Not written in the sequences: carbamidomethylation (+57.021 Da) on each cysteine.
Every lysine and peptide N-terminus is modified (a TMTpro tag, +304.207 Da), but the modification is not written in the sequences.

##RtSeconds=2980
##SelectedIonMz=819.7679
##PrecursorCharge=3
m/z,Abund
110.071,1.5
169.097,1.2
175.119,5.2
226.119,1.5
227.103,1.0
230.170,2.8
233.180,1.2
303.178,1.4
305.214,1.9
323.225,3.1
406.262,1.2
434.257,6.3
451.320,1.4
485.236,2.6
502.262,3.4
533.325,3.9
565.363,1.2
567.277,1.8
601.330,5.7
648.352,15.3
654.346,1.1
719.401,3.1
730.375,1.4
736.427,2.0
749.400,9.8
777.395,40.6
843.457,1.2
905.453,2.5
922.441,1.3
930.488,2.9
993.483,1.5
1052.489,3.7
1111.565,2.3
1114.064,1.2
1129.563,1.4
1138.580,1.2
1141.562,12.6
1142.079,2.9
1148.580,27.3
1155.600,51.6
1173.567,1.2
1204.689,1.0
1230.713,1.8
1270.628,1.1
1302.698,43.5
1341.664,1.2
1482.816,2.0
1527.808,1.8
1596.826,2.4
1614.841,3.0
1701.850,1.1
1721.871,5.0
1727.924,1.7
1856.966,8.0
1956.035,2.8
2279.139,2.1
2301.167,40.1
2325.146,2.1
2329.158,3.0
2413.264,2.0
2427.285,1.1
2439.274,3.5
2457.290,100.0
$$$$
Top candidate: SSTRPPSVADPQSLEVPTER 0.99
Explained intensity: 55% | Bond coverage: 10 of 19 | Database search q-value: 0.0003 | Protein: WW domain binding protein 1-like (Wbp1l, P0C1G7) | Neutral mass: 2456.282 Da
Annotation: precursor = 2457.290, y10 = 1155.600, b10 = 1302.698, b15 = 1856.966, y5 = 601.330, y1 = 175.119, y16 = 1721.871, y4 = 502.262, b4-NH3 = 719.401, b13 = 1614.841, y8 = 930.488, b16 = 1956.035, y4-NH3 = 485.236, b13-H2O = 1596.826, b4 = 736.427, cleaved tag = 305.214, internal-PPSVAD = 567.277, b12 = 1527.808, b14 = 1727.924, y6 = 730.375, y10-NH3 = 1138.580, y7 = 843.457, y12 = 1341.664, internal-PQSLEV = 654.346, y11 = 1270.628

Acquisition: In terms of species, the sample is from Rattus norvegicus. Conditions of this sample: material: hippocampus; time: young adult (8 weeks old at start); tmt mix: ethanol gavage and water gavage rats; fraction: 15. Cleavage enzyme: trypsin. Measurements were performed with Q Exactive HF as the instrument.